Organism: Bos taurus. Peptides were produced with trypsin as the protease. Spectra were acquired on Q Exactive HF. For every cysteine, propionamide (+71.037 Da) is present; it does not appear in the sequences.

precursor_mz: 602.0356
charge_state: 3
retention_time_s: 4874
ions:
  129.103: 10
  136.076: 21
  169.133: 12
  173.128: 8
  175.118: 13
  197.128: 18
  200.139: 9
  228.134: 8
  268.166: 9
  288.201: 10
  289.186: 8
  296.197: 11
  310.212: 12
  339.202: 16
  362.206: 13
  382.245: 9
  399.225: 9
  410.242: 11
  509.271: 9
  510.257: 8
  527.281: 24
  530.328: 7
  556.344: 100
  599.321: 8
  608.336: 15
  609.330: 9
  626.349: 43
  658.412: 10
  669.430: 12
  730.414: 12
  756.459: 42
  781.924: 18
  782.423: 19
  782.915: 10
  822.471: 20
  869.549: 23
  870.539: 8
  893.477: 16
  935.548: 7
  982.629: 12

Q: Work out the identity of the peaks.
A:
* 289.186 = y3 +AAK
* 556.344 = y6 +PGL
* 669.430 = y7 +I
* 756.459 = y8 +S
* 869.549 = y9 +L
* 982.629 = y10 +L
* 228.134 = b2 +QV
* 527.281 = b5 +VEA
* 626.349 = b6 +V
* 822.471 = b8 +PV
* 935.548 = b9 +L
* 129.103 = y1-H2O
* 509.271 = b5-H2O
* 510.257 = b5-NH3
* 608.336 = b6-H2O
* 200.139 = a2
* 169.133 = internal-VP-CO
* 197.128 = internal-VP
* 268.166 = internal-AVP
* 296.197 = internal-VPV
* 310.212 = internal-PVL
* 339.202 = internal-PGLA
* 399.225 = internal-VVEA
* 410.242 = internal-PGLAA

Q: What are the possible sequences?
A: QVVEAVPVLLSIPGLAAK
Conf.: 0.99